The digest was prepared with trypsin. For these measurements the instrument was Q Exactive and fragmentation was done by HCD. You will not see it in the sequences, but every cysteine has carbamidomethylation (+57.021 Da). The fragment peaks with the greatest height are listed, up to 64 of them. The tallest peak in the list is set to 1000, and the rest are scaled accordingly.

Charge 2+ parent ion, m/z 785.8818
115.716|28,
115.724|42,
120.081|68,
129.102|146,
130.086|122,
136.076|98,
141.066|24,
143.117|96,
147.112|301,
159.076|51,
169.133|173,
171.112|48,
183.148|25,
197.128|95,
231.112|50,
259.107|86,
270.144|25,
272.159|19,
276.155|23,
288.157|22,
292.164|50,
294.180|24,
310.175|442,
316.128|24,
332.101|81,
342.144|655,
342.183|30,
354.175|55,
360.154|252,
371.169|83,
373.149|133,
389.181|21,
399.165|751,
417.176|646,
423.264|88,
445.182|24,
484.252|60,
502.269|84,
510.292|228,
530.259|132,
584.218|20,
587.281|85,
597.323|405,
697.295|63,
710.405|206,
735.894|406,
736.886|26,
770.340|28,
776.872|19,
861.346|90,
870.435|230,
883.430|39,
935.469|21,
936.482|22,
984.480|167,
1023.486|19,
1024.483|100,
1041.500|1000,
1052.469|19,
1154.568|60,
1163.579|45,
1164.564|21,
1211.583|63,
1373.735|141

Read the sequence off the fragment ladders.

With m/z 785.8818 and charge 2+, the precursor has a neutral mass of 1569.749 Da.

In the y series, reading runs from the C-terminus and begins at water plus a proton (19.018):
y1 147.112: +128.094 = K
y2 310.175: +163.063 = Y
y4 510.292: +200.117 = perhaps L/I + S, or T + V (order unknown)
y5 597.323: +87.031 = S
y6 710.405: +113.082 = L/I
y7 870.435: +160.030 = C(+57.02)
y8 984.480: +114.045 = N
y9 1041.500: +57.020 = G
Gap from the last y ion to MH+: 529.26 = residues left unassigned

b fragments, read from the N-terminus, starting with one proton (1.007):
b2 259.107: +258.100 = perhaps E + E
b3 360.154: +101.047 = T
b4 417.176: +57.022 = G
b5 530.259: +113.083 = L/I
b6 587.281: +57.022 = G
b8 861.346: +274.065 = perhaps C(+57.02) + N (order unknown)

Partial sequence: [258.100]TGLGNCLS[200.117]YK. L stands for leucine or isoleucine, which have the same mass.

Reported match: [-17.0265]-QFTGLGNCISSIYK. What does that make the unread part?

- [-17.0265]-QF: calculated 258.100, observed 258.100
- SI: calculated 200.116, observed 200.117
Peptide mass: 1569.750 Da (calculated).

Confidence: 0.99
Peak labels:
  147.112 y1
  310.175 y2
  510.292 y4
  597.323 y5
  710.405 y6
  870.435 y7
  984.480 y8
  1041.500 y9
  259.107 b2
  360.154 b3
  417.176 b4
  530.259 b5
  587.281 b6
  861.346 b8
  129.102 y1-H2O
  130.086 y1-NH3
  292.164 y2-H2O
  1023.486 y9-H2O
  1024.483 y9-NH3
  342.144 b3-H2O
  399.165 b4-H2O
  231.112 a2
  389.181 a4
  776.872 p-H2O^2
  141.066 int TG-H2O
  143.117 int GL-CO
  159.076 int TG
  171.112 int GL
  270.144 int ISS-H2O
  272.159 int TGL
  288.157 int ISS
  332.101 int GNC
  445.182 int LGNC
  120.081 imm F
  136.076 imm Y